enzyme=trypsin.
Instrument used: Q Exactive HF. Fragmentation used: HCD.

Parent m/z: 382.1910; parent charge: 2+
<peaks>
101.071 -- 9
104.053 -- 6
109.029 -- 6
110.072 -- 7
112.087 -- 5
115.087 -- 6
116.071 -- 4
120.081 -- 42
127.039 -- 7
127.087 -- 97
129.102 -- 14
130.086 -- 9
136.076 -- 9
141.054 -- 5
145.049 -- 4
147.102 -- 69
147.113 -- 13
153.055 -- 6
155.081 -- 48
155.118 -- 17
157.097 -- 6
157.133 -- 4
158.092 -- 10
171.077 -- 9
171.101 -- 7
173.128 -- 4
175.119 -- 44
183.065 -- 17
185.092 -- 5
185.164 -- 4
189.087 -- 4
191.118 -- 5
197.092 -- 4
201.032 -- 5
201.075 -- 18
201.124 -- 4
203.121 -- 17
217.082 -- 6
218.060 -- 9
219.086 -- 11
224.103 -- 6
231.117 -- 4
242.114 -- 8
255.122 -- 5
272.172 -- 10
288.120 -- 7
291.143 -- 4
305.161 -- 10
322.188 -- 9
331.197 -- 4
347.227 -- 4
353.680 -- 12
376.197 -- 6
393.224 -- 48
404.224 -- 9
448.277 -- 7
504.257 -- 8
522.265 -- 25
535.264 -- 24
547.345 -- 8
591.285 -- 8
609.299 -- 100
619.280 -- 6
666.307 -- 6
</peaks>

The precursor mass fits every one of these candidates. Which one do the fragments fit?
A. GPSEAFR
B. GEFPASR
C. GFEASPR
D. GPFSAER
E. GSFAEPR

A. Count of matched b and y ions: 8 for A, 2 for B, 3 for C, 4 for D and 3 for E.

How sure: 0.99
Identified fragments: [(112.087, "imm. R-NH3"), (120.081, "imm. F"), (127.087, "a2"), (155.081, "b2"), (157.097, "PS-CO internal"), (158.092, "y1-NH3"), (175.119, "y1"), (185.092, "PS internal"), (189.087, "SE-CO internal"), (217.082, "SE internal"), (224.103, "b3-H2O"), (242.114, "b3"), (288.120, "SEA internal"), (305.161, "y2-NH3"), (322.188, "y2"), (353.680, "y6^2"), (376.197, "y3-NH3"), (393.224, "y3"), (504.257, "y4-H2O"), (522.265, "y4"), (591.285, "y5-H2O"), (609.299, "y5")]